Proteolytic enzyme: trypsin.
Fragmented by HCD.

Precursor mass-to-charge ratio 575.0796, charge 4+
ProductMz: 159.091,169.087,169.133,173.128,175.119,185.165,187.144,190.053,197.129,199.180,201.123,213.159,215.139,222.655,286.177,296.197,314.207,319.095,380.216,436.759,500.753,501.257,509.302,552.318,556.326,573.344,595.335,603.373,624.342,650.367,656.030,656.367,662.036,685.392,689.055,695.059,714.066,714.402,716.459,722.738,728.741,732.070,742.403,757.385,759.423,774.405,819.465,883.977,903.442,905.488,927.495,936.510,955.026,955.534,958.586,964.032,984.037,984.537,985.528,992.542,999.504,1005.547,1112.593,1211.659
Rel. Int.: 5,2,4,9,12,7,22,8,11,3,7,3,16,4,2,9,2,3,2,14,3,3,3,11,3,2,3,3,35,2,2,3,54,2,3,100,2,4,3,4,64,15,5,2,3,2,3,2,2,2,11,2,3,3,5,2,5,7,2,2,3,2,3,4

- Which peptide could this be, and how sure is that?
  LTVLSEERAALLELWELRR
Confidence in the match: 99%
Not ruled out: none close

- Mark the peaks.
  y17+++ 695.059; y18+++ 728.741; y16+++ 662.036; y15+++ 624.342; a2 187.144; b2 215.139; y6++ 436.759; y1 175.119; y13+++ 552.318; b16++ 927.495; b2-H2O 197.129; internal TV-CO 173.128; b3-H2O 296.197; b17++ isotope 984.537; internal TV 201.123; internal VL-CO 185.165; Imm-W 159.091; b17++ 984.037; y5-NH3 742.403; y3++ 222.655; internal VL 213.159; y14+++ 595.335; y5 759.423; y13-NH3++ 819.465; y12+++ 509.302; y4 573.344; b3 314.207; y16++ 992.542; y14-NH3++ 883.977; y5++ 380.216

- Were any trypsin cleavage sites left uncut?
  Yes: after R8 and R18 (2 in all).